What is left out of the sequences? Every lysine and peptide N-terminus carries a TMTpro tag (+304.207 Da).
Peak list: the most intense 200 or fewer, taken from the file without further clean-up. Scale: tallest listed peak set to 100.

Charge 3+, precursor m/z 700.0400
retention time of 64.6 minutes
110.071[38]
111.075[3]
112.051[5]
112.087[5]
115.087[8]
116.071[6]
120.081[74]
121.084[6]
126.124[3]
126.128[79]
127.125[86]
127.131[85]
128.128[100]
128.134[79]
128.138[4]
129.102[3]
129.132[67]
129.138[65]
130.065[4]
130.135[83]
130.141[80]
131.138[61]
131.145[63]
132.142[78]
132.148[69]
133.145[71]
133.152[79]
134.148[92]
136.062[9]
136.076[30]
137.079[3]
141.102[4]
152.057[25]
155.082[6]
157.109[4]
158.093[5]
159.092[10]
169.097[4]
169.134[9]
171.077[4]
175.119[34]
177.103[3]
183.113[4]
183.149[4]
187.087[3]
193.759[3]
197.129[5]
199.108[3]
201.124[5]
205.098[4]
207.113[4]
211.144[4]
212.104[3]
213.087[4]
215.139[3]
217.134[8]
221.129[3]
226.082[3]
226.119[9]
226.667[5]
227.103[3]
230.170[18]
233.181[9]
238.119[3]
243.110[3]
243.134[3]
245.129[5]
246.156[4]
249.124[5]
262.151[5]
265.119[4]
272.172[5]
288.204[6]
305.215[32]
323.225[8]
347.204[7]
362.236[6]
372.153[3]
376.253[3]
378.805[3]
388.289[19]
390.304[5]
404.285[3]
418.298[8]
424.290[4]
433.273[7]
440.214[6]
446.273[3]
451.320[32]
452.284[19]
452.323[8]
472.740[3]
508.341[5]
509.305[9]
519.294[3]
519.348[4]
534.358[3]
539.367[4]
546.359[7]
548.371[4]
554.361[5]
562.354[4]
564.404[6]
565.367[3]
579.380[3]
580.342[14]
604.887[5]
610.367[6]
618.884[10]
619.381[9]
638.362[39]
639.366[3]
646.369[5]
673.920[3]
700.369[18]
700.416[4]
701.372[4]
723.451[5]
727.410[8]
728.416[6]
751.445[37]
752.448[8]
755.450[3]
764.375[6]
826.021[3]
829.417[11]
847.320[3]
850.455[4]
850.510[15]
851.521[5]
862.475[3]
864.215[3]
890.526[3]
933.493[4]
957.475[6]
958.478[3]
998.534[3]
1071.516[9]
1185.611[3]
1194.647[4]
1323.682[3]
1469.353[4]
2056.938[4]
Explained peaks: 112.087 imm R-17; 120.081 imm F; 121.084 imm F 13C; 126.124 reporter; 126.128 reporter; 127.125 reporter; 127.131 reporter; 128.128 reporter; 128.134 reporter; 128.138 reporter; 129.132 reporter; 129.138 reporter; 130.135 reporter; 130.141 reporter; 131.138 reporter; 131.145 reporter; 132.142 reporter; 132.148 reporter; 133.145 reporter; 133.152 reporter; 134.148 reporter; 157.109 y1-18; 158.093 y1-17; 159.092 imm W; 175.119 y1; 246.156 y2; 305.215 intact tag; 347.204 y3; 372.153 int(NQE); 424.290 a1; 446.273 y4; 452.284 b1; 610.367 a2; 638.362 b2; 639.366 b2 13C; 723.451 a3; 751.445 b3; 752.448 b3 13C; 764.375 y7; 829.417 y8-64; 850.510 b4; 851.521 b4 13C; 957.475 y9-64; 958.478 y9-64 13C; 1071.516 y10-64
Shortlist: {"FWLVINQEGNM(ox)VTAR": 0.99}
Mods: oxidation on M11 | Chemical formula: C88[13C]7H149N23[15N]2O26S | Calculated monoisotopic mass: 2097.1002 Da | Explained intensity: 72% | Cleavages seen: 9 of 14 | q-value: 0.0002 | Species: Homo sapiens | Measured neutral mass: 2097.098 Da

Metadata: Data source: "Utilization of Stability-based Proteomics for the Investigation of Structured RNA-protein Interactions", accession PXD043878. Sampled organism(s): Homo sapiens. Experimental condition: strain: LNCaP; material: nuclear lysate. The enzyme used for digestion was trypsin. Which instrument and fragmentation? Orbitrap Exploris 480 and HCD.